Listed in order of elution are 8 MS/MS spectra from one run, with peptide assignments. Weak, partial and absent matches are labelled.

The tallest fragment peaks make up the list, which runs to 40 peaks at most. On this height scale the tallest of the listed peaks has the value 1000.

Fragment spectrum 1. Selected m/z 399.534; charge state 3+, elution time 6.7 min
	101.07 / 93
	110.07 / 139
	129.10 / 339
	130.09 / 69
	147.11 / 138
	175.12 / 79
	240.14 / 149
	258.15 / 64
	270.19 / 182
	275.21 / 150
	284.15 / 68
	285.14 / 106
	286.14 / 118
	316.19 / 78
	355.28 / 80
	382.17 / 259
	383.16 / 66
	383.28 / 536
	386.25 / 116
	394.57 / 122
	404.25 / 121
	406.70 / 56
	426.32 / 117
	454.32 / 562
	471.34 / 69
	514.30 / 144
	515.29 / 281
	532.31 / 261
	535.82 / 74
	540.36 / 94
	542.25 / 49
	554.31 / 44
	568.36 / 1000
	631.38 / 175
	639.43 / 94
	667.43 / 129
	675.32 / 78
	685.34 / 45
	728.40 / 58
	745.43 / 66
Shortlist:
#1 LAEAHYAEHR - strong
Explained peaks:
	101.07 / 93 ?
	110.07 / 139 imm(H)
	129.10 / 339 ?
	130.09 / 69 ?
	147.11 / 138 ?
	175.12 / 79 y_1
	240.14 / 149 ?
	258.15 / 64 ?
	270.19 / 182 ?
	275.21 / 150 ?
	284.15 / 68 ?
	285.14 / 106 ?
	286.14 / 118 ?
	316.19 / 78 ?
	355.28 / 80 ?
	382.17 / 259 ?
	383.16 / 66 ?
	383.28 / 536 ?
	386.25 / 116 ?
	394.57 / 122 ?
	404.25 / 121 ?
	406.70 / 56 y_6^2
	426.32 / 117 ?
	454.32 / 562 ?
	471.34 / 69 ?
	514.30 / 144 ?
	515.29 / 281 ?
	532.31 / 261 ?
	535.82 / 74 ?
	540.36 / 94 ?
	542.25 / 49 ?
	554.31 / 44 ?
	568.36 / 1000 ?
	631.38 / 175 ?
	639.43 / 94 ?
	667.43 / 129 ?
	675.32 / 78 y_5
	685.34 / 45 b_6
	728.40 / 58 ?
	745.43 / 66 ?

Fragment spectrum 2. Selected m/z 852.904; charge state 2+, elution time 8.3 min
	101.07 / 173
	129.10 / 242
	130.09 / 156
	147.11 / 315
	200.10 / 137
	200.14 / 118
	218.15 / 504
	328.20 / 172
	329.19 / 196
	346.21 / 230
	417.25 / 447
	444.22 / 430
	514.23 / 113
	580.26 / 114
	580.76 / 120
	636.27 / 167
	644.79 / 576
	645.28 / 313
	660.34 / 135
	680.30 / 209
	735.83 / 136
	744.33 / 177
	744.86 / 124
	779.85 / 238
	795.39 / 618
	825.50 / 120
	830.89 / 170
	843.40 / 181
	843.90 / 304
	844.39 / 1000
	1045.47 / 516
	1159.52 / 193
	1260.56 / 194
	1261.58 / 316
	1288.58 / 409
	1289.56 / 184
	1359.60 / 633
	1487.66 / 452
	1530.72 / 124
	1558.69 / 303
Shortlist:
#1 DTARPNSTW[Oxidation]NEAQAK - strong
Explained peaks:
	101.07 / 173 imm(Q)
	129.10 / 242 y_1-H2O
	130.09 / 156 y_1-NH3
	147.11 / 315 y_1
	200.10 / 137 int AQ
	200.14 / 118 y_2-H2O
	218.15 / 504 y_2
	328.20 / 172 y_3-H2O
	329.19 / 196 y_3-NH3
	346.21 / 230 y_3
	417.25 / 447 y_4
	444.22 / 430 b_4
	514.23 / 113 b_9-H2O^2
	580.26 / 114 b_10^2
	580.76 / 120 b_10^2 iso1
	636.27 / 167 b_11-NH3^2
	644.79 / 576 b_11^2
	645.28 / 313 ?
	660.34 / 135 y_6
	680.30 / 209 b_12^2
	735.83 / 136 ?
	744.33 / 177 b_13^2
	744.86 / 124 y_13^2
	779.85 / 238 b_14^2
	795.39 / 618 y_14^2
	825.50 / 120 ?
	830.89 / 170 ?
	843.40 / 181 b_8
	843.90 / 304 prec-H2O^2
	844.39 / 1000 prec-NH3^2
	1045.47 / 516 b_9
	1159.52 / 193 b_10
	1260.56 / 194 a_11
	1261.58 / 316 y_11
	1288.58 / 409 b_11
	1289.56 / 184 ?
	1359.60 / 633 b_12
	1487.66 / 452 b_13
	1530.72 / 124 ?
	1558.69 / 303 b_14

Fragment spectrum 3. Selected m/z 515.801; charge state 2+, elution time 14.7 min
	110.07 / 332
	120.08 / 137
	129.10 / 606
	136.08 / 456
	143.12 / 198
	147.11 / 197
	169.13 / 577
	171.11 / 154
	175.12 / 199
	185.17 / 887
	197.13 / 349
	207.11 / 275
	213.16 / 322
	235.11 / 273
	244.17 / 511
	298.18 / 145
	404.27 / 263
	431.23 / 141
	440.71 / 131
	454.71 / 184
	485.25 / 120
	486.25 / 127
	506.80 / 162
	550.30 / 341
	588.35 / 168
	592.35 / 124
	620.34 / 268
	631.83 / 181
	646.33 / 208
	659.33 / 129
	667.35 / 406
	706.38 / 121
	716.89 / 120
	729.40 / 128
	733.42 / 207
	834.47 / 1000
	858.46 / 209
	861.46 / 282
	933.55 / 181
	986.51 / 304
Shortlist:
#1 PVTITDTRK - very strong
Explained peaks:
	110.07 / 332 ?
	120.08 / 137 ?
	129.10 / 606 y_1-H2O
	136.08 / 456 ?
	143.12 / 198 ?
	147.11 / 197 y_1
	169.13 / 577 a_2
	171.11 / 154 ?
	175.12 / 199 ?
	185.17 / 887 ?
	197.13 / 349 b_2
	207.11 / 275 ?
	213.16 / 322 ?
	235.11 / 273 ?
	244.17 / 511 ?
	298.18 / 145 b_3
	404.27 / 263 y_3
	431.23 / 141 ?
	440.71 / 131 ?
	454.71 / 184 ?
	485.25 / 120 ?
	486.25 / 127 ?
	506.80 / 162 prec-H2O^2
	550.30 / 341 ?
	588.35 / 168 ?
	592.35 / 124 ?
	620.34 / 268 y_5
	631.83 / 181 ?
	646.33 / 208 ?
	659.33 / 129 ?
	667.35 / 406 ?
	706.38 / 121 ?
	716.89 / 120 ?
	729.40 / 128 ?
	733.42 / 207 y_6
	834.47 / 1000 y_7
	858.46 / 209 ?
	861.46 / 282 ?
	933.55 / 181 y_8
	986.51 / 304 ?

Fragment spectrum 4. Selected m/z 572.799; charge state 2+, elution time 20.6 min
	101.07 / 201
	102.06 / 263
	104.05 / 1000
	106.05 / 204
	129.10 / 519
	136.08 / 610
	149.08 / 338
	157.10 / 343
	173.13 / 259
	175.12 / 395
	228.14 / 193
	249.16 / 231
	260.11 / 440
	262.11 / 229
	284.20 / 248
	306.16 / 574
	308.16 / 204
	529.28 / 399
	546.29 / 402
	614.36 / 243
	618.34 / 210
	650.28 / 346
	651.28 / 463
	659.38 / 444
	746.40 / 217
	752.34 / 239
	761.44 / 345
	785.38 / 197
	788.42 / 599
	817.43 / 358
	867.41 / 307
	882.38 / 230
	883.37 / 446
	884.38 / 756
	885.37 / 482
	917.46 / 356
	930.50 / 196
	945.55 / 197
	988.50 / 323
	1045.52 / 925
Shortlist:
#1 VGAEELE[Methyl]EVR - weak
#2 VGAEELEE[Methyl]VR - weak
Explained peaks, taking the likeliest candidate:
	101.07 / 201 ?
	102.06 / 263 imm(E)
	104.05 / 1000 ?
	106.05 / 204 ?
	129.10 / 519 a_2
	136.08 / 610 ?
	149.08 / 338 ?
	157.10 / 343 b_2
	173.13 / 259 ?
	175.12 / 395 y_1
	228.14 / 193 b_3
	249.16 / 231 ?
	260.11 / 440 ?
	262.11 / 229 ?
	284.20 / 248 ?
	306.16 / 574 ?
	308.16 / 204 ?
	529.28 / 399 ?
	546.29 / 402 y_4
	614.36 / 243 ?
	618.34 / 210 ?
	650.28 / 346 ?
	651.28 / 463 ?
	659.38 / 444 y_5
	746.40 / 217 ?
	752.34 / 239 ?
	761.44 / 345 ?
	785.38 / 197 ?
	788.42 / 599 y_6
	817.43 / 358 ?
	867.41 / 307 ?
	882.38 / 230 ?
	883.37 / 446 ?
	884.38 / 756 ?
	885.37 / 482 ?
	917.46 / 356 y_7
	930.50 / 196 ?
	945.55 / 197 ?
	988.50 / 323 y_8
	1045.52 / 925 y_9

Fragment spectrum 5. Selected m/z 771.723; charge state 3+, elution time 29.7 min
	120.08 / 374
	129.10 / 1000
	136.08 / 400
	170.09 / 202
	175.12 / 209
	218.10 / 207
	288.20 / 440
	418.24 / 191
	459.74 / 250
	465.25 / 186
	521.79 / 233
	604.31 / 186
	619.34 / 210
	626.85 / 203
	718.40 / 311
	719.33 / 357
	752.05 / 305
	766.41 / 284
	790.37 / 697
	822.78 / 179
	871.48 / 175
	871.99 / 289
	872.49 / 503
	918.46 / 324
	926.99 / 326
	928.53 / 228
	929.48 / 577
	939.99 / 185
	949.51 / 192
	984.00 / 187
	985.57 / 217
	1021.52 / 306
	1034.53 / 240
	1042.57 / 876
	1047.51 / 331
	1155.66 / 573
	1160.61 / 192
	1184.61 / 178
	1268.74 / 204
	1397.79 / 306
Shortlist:
#1 NMTNPISGQTLIESSVASGTVGK, carrying a sodium ion in place of a proton (+21.982 Da) at an undetermined site - weak
Explained peaks:
	120.08 / 374 ?
	129.10 / 1000 y_1-H2O
	136.08 / 400 ?
	170.09 / 202 ?
	175.12 / 209 ?
	218.10 / 207 a_2
	288.20 / 440 ?
	418.24 / 191 ?
	459.74 / 250 ?
	465.25 / 186 ?
	521.79 / 233 ?
	604.31 / 186 ?
	619.34 / 210 y_7
	626.85 / 203 ?
	718.40 / 311 y_8
	719.33 / 357 ?
	752.05 / 305 ?
	766.41 / 284 ?
	790.37 / 697 ?
	822.78 / 179 ?
	871.48 / 175 ?
	871.99 / 289 ?
	872.49 / 503 ?
	918.46 / 324 y_19-NH3^2
	926.99 / 326 y_19^2
	928.53 / 228 ?
	929.48 / 577 ?
	939.99 / 185 ?
	949.51 / 192 ?
	984.00 / 187 y_20^2
	985.57 / 217 ?
	1021.52 / 306 ?
	1034.53 / 240 y_21^2
	1042.57 / 876 ?
	1047.51 / 331 ?
	1155.66 / 573 ?
	1160.61 / 192 ?
	1184.61 / 178 ?
	1268.74 / 204 ?
	1397.79 / 306 ?

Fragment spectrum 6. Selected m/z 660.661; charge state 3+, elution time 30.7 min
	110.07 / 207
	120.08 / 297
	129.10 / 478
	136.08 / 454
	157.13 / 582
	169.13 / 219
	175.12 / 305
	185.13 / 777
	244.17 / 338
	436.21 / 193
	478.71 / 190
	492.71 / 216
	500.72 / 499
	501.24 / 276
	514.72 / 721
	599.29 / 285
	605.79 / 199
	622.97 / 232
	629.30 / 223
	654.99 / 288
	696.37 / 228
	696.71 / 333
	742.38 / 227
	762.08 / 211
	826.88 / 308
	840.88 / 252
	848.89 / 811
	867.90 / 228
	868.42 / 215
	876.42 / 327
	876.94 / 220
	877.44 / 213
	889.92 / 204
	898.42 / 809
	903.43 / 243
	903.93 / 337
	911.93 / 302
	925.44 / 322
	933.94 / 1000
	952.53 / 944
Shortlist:
#1 LAVYNAQTEPLIQYYR plus a calcium ion in place of two protons (+37.947 Da), site not determined - strong
Explained peaks:
	110.07 / 207 ?
	120.08 / 297 ?
	129.10 / 478 ?
	136.08 / 454 imm(Y)
	157.13 / 582 a_2
	169.13 / 219 ?
	175.12 / 305 y_1
	185.13 / 777 b_2
	244.17 / 338 ?
	436.21 / 193 ?
	478.71 / 190 ?
	492.71 / 216 ?
	500.72 / 499 ?
	501.24 / 276 y_3
	514.72 / 721 ?
	599.29 / 285 y_14^3
	605.79 / 199 ?
	622.97 / 232 y_15^3
	629.30 / 223 y_4
	654.99 / 288 prec-NH3^3
	696.37 / 228 ?
	696.71 / 333 ?
	742.38 / 227 y_5
	762.08 / 211 ?
	826.88 / 308 ?
	840.88 / 252 ?
	848.89 / 811 y_13^2
	867.90 / 228 ?
	868.42 / 215 ?
	876.42 / 327 ?
	876.94 / 220 ?
	877.44 / 213 ?
	889.92 / 204 y_14-NH3^2
	898.42 / 809 y_14^2
	903.43 / 243 ?
	903.93 / 337 ?
	911.93 / 302 ?
	925.44 / 322 ?
	933.94 / 1000 y_15^2
	952.53 / 944 y_7

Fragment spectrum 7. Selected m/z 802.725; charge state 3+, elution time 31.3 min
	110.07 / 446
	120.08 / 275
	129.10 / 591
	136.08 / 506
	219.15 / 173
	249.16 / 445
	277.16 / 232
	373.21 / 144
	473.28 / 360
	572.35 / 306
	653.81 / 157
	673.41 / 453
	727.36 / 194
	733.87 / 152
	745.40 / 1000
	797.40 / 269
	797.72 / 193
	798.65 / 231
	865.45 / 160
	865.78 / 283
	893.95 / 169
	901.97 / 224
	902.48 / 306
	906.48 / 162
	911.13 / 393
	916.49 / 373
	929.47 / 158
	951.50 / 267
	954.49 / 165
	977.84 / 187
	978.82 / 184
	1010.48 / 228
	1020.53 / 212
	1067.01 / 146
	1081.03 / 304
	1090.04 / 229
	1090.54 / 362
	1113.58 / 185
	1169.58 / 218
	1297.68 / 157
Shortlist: not identified

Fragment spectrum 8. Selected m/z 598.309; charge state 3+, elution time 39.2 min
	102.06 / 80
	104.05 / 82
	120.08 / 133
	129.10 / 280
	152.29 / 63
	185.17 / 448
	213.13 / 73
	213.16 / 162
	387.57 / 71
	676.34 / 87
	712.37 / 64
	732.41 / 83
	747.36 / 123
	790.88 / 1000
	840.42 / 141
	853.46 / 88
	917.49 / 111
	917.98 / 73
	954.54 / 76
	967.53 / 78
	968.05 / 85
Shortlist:
#1 LVSAAEEAEAAAGEILAR with a sodium ion in place of a proton (+21.982 Da) (unlocalised) - very weak
Explained peaks:
	102.06 / 80 imm(E)
	104.05 / 82 ?
	120.08 / 133 ?
	129.10 / 280 ?
	152.29 / 63 ?
	185.17 / 448 a_2
	213.13 / 73 ?
	213.16 / 162 b_2
	387.57 / 71 ?
	676.34 / 87 y_13^2
	712.37 / 64 ?
	732.41 / 83 ?
	747.36 / 123 y_15^2
	790.88 / 1000 y_16^2
	840.42 / 141 y_17^2
	853.46 / 88 ?
	917.49 / 111 ?
	917.98 / 73 ?
	954.54 / 76 ?
	967.53 / 78 ?
	968.05 / 85 ?

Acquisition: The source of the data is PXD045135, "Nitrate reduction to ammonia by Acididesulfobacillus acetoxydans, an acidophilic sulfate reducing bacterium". This one is from Acididesulfobacillus acetoxydans. Recorded for this sample: strain: DSM 29876; material: cells; medium: anoxic basal medium with glycerol and yeast extract; time: mid-exponential phase; treatment: nitrate as electron acceptor (20 mM nitrate). Protein cleavage by trypsin. Spectra were acquired by HCD fragmentation; the instrument was Orbitrap Exploris 480.